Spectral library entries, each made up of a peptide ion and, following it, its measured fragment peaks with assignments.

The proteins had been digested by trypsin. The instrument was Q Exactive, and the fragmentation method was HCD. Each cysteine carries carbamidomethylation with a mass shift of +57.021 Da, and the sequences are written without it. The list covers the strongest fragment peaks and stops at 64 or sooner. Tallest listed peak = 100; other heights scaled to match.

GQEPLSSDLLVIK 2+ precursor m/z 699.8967
96.87 8
101.07 6 immonium Q
102.06 8 immonium E
120.08 36
129.07 11
129.10 16 y1-H2O
130.09 8 y1-NH3
136.08 32
141.07 6
143.12 9
147.11 22 y1
155.08 8
157.13 5
158.09 6 a2
169.06 37 b2-NH3
173.13 7 internal-LS-CO
175.12 11
183.15 20 internal-PL-CO
186.09 100 b2
191.12 12
201.09 5
201.12 10 internal-LS
211.14 14 internal-PL
215.14 4
219.11 13
228.13 7
232.14 6
233.13 5
241.08 6
260.20 17 y2
270.14 5
281.08 10
298.10 20 b3-NH3
315.13 30 b3
359.27 6 y3
472.35 5 y4
492.29 6
527.26 10
542.84 49 y10 2+
570.31 7
585.44 7
605.38 5
606.38 7
671.38 7
678.36 7
726.40 8
787.49 17 y7
793.39 11
820.48 8
825.47 12
860.12 5
874.53 35 y8
938.56 5
948.54 5
956.44 6
987.61 13 y9
1049.59 7
1050.59 10
1053.50 5
1084.66 86 y10
1110.52 7
1179.63 5
1195.69 5 y11-H2O
1213.71 14 y11
Certainty: very strong, 99%